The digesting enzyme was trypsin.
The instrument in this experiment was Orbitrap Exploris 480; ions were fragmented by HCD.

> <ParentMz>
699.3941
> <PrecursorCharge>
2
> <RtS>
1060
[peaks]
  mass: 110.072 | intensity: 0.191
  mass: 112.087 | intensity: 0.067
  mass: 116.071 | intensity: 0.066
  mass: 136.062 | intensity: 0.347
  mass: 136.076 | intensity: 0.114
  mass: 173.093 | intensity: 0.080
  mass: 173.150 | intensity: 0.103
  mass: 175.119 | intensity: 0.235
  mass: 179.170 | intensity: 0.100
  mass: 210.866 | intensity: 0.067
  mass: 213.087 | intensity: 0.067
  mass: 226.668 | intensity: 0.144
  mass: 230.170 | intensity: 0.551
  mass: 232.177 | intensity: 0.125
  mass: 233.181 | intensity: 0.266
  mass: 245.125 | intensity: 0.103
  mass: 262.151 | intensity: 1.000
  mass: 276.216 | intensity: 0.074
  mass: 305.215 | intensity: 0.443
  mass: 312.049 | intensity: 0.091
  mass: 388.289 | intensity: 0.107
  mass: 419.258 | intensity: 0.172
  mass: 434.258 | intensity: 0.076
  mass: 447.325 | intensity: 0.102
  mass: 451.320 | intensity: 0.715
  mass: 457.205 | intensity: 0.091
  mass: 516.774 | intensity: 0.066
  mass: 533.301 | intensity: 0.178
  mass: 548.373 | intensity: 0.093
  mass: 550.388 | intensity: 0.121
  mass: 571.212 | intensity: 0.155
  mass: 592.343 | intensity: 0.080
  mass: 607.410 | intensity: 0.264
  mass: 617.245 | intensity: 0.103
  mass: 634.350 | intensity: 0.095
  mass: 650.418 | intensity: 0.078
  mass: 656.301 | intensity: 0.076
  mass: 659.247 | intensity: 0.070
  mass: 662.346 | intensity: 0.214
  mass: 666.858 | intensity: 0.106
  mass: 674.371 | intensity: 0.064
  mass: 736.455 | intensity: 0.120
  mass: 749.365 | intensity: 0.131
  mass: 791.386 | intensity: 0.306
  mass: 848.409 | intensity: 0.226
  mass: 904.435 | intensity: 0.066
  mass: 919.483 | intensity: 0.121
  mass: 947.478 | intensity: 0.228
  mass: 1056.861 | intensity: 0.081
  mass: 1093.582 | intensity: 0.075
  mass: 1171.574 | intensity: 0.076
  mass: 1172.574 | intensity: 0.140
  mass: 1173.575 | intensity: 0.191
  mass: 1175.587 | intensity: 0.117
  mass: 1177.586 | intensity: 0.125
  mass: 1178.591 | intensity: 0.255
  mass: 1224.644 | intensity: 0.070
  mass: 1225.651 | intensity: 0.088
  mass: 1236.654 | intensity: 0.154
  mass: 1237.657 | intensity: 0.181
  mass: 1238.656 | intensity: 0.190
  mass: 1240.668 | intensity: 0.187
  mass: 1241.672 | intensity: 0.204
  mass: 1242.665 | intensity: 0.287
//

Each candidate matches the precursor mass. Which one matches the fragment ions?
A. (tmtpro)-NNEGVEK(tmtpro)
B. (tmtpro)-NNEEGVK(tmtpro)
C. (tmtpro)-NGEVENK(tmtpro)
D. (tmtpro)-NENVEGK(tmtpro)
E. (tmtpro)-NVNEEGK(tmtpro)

(B)
Count the b and y ions that match: 6 for A, 10 for B, 3 for C, 5 for D and 3 for E.

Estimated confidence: 0.99
Peak labels: {"451.320": "y1", "305.215": "tag ion", "791.386": "b4", "607.410": "y3", "947.478": "b6", "848.409": "b5", "662.346": "b3", "533.301": "b2", "419.258": "b1", "550.388": "y2", "919.483": "a6", "736.455": "y4", "634.350": "a3"}